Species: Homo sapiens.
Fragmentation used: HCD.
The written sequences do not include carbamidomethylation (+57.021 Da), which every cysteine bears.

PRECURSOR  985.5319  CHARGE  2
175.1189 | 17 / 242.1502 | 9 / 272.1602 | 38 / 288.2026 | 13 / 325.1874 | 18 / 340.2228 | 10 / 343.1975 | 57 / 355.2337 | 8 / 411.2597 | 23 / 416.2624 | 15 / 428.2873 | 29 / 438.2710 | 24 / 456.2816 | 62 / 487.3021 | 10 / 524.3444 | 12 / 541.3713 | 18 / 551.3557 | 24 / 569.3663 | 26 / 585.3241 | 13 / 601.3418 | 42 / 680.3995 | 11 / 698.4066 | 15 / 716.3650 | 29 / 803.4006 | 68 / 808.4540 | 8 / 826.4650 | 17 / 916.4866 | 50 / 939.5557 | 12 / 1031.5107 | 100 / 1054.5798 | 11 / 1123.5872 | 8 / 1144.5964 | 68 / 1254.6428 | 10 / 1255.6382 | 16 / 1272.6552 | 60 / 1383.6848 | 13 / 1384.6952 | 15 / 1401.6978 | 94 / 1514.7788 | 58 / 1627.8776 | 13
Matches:
* TGLALLEQLDLSDNAQLR, probability 99%
Modified residues: none
Formula: C84H144N24O30
Backbone bonds with an ion: 15 of 17
Protein match: Reticulon-4 receptor (RTN4R, Q9BZR6)
Neutral mass: 1969.049 Da
Interpreted peaks: y1 at 175.1189, internal-QL at 242.1502, b3 at 272.1602, y2 at 288.2026, b4-H2O at 325.1874, b4 at 343.1975, internal-GLAL at 355.2337, y3 at 416.2624, a5 at 428.2873, b5-H2O at 438.2710, b5 at 456.2816, y4 at 487.3021, a6 at 541.3713, b6-H2O at 551.3557, b6 at 569.3663, y5 at 601.3418, b7-H2O at 680.3995, b7 at 698.4066, y6 at 716.3650, y7 at 803.4006, b8-H2O at 808.4540, b8 at 826.4650, y8 at 916.4866, b9 at 939.5557, y9 at 1031.5107, b10 at 1054.5798, y10 at 1144.5964, y11-H2O at 1254.6428, y11-NH3 at 1255.6382, y11 at 1272.6552, y12-H2O at 1383.6848, y12-H2O isotope at 1384.6952, y12 at 1401.6978, y13 at 1514.7788, y14 at 1627.8776